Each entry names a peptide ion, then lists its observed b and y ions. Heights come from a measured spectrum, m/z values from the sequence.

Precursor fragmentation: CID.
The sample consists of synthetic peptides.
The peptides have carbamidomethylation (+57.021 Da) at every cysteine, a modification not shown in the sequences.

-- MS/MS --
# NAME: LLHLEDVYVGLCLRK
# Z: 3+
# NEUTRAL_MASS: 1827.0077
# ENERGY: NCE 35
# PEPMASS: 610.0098
ProductMz|Rel. Int.|Ion
732.898|1000|y12++
801.427|933|y13++
676.356|411|y11++
746.434|321|y6
554.321|207|y9++
364.234|207|b3
504.787|174|y8++
576.329|171|y4
983.520|132|b8
841.458|118|b14++
721.388|97|b6
423.255|92|y7++
820.456|92|b7
689.413|85|y5
845.503|79|y7
857.969|77|y14++
477.318|76|b4
373.721|67|y6++
227.175|54|b2
570.308|51|b10++
1008.566|41|y8
492.263|40|b8++
1082.588|38|b9
288.668|38|y4++
416.298|37|y3
763.408|34|b13++
345.210|30|y5++
626.850|26|b11++
303.214|26|y2
1139.609|20|b10
361.198|15|b6++
239.163|12|b4++
1107.634|8|y9
1351.704|4|y11
606.361|2|b5
1222.661|1|y10
1252.694|1|b11

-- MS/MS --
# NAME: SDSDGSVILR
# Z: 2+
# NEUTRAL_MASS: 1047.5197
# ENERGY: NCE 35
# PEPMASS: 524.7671
ProductMz|Rel. Int.|Ion
846.468|1000|y8
644.409|749|y6
401.287|734|y3
500.355|478|y4
288.203|440|y2
203.066|371|b2
759.436|367|y7
405.125|290|b4
423.738|266|y8++
648.247|231|b7
761.331|225|b8
587.388|221|y5
175.119|208|y1
874.415|169|b9
549.179|134|b6
290.098|124|b3
462.147|94|b5
481.251|30|y9++
961.495|13|y9
294.197|2|y5++
380.222|2|y7++

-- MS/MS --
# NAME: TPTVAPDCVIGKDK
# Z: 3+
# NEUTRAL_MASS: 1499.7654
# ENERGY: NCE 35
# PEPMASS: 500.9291
ProductMz|Rel. Int.|Ion
651.840|1000|y12++
467.737|888|y8++
551.782|851|y10++
601.316|413|y11++
516.263|303|y9++
199.108|252|b2
560.340|226|y5
410.223|207|y7++
447.256|180|y4
677.837|159|b13++
470.261|128|b5
700.366|98|y13++
659.409|84|y6
682.341|65|b7
842.371|50|b8
280.674|47|y5++
399.224|47|b4
941.440|45|b9
620.324|33|b12++
819.439|29|y7
300.155|25|b3
147.113|25|y1
1031.519|25|y9
262.140|24|y2
390.235|18|y3
330.208|15|y6++
567.314|14|b6
1102.556|12|y10
934.466|11|y8
1054.524|4|b10
1201.625|3|y11

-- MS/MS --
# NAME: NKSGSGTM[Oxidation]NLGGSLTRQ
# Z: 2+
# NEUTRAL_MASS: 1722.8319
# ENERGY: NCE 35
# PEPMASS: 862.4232
ProductMz|Rel. Int.|Ion
789.389|1000|b16++
831.468|755|y8
718.384|609|y7
1481.701|430|y15
805.402|290|y16++
945.511|203|y9
1394.669|192|y14
661.363|182|y6
1250.616|167|y12
1006.462|156|b10
779.335|153|b8
1193.594|99|y11
604.272|97|b13++
604.341|97|y5
741.354|93|y15++
474.231|75|b5
697.838|74|y14++
1337.648|74|y13
1320.621|73|b14
1063.484|72|b11
1092.547|69|y10
404.225|69|y3
517.309|67|y4
1120.505|66|b12
660.814|65|b14++
387.199|63|b4
893.378|47|b9
1421.669|44|b15
1207.537|38|b13
711.338|38|b15++
330.177|36|b3
531.252|35|b6
632.300|33|b7
625.812|28|y12++
1577.770|27|b16
303.178|27|y2
669.328|25|y13++
597.301|21|y11++
473.259|16|y9++
447.193|12|b9++
390.171|12|b8++
243.145|10|b2
532.245|8|b11++

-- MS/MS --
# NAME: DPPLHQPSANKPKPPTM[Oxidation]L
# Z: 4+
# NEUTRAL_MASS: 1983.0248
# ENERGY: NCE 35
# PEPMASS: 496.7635
ProductMz|Rel. Int.|Ion
648.853|1000|y12++
618.317|918|b17+++
464.270|844|y8++
558.971|800|y15+++
213.087|715|b2
475.590|651|y13+++
593.304|541|b11++
521.277|457|y14+++
521.292|457|y9++
623.673|365|y17+++
574.291|358|y5
472.235|349|b9++
400.223|322|y7++
400.553|322|y11+++
432.904|302|y12+++
344.674|265|b6++
556.810|264|y10++
560.283|255|b5
423.224|206|b4
600.326|197|y11++
799.438|191|y7
781.411|178|y14++
688.341|175|b6
470.921|162|b13+++
428.223|160|b12+++
436.717|135|b8++
712.882|131|y13++
351.696|121|y6++
393.201|115|b7++
535.623|101|b15+++
279.137|99|y2
309.849|93|y8+++
310.140|93|b3
702.385|81|y6
529.257|66|b10++
371.543|50|y10+++
280.645|40|b5++
380.185|31|y3
503.272|25|b14+++
886.480|21|y16++
943.463|13|b9
872.426|8|b8
1112.613|7|y10
1057.506|7|b10
754.404|7|b14++
853.455|4|b16++
927.533|4|y8
785.394|3|b7
1041.576|2|y9
926.972|1|b17++

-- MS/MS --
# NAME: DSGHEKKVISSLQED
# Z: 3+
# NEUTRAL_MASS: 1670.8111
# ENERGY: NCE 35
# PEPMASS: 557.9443
ProductMz|Rel. Int.|Ion
705.373|1000|b13++
769.894|680|b14++
641.344|270|b12++
497.769|132|b9++
541.285|79|b10++
504.230|71|y4
526.189|56|b5
263.087|50|y2
735.383|36|y13++
678.294|29|y6
441.227|23|b8++
397.147|22|b4
584.801|20|b11++
391.146|19|y3
654.284|18|b6
778.899|16|y14++
391.693|12|b7++
591.262|11|y5
638.343|10|y11++
573.822|8|y10++
199.077|8|b4++
782.379|4|b7
881.448|4|b8
791.378|4|y7
994.532|3|b9
203.066|3|b2
890.447|2|y8
1281.680|1|b12
1081.564|1|b10
1168.596|1|b11
1409.738|1|b13
1018.542|1|y9

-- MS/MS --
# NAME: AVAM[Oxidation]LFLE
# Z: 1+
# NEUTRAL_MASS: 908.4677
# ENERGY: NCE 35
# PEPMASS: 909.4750
ProductMz|Rel. Int.|Ion
762.422|1000|b7
649.338|541|b6
502.269|125|b5
739.370|95|y6
668.332|50|y5
521.297|35|y4
408.213|34|y3
389.185|22|b4
261.145|7|y2
838.438|2|y7